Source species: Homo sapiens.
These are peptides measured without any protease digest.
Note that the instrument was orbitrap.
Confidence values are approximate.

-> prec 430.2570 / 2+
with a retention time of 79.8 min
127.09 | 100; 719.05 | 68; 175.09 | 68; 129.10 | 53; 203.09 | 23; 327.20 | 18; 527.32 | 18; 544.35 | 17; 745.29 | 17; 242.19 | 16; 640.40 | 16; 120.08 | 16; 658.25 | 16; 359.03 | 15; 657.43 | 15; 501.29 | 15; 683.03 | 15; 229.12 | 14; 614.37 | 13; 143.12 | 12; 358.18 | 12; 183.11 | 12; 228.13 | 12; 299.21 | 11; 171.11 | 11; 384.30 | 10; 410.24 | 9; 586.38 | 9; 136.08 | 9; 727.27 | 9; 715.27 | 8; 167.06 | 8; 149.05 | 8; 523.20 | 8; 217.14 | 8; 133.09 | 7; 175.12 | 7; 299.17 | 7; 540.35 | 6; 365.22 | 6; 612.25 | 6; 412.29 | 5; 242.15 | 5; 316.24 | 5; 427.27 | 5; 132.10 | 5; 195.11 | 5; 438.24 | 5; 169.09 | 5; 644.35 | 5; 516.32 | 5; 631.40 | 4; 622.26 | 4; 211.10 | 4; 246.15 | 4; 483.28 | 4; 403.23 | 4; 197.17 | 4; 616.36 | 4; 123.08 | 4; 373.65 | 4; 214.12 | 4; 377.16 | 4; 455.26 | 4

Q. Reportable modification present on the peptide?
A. None to report.

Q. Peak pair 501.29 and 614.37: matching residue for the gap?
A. It works out to 113.08, which fits leucine or isoleucine (L/I) (residue mass 113.08).

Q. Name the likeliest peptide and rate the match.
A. AMIKGLQV
Confidence: almost certain, 99%

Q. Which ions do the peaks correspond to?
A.
175.09 → a2
203.09 → b2
228.13 → y2-H2O
229.12 → y2-NH3
246.15 → y2
299.17 → b6-NH3++
299.21 → internal-IKG
412.29 → internal-IKGL
427.27 → internal-KGLQ
483.28 → b5-H2O
501.29 → b5
527.32 → y5-NH3
544.35 → y5
586.38 → a6
614.37 → b6
640.40 → y6-NH3
657.43 → y6

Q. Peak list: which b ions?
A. b2, b5 and b6.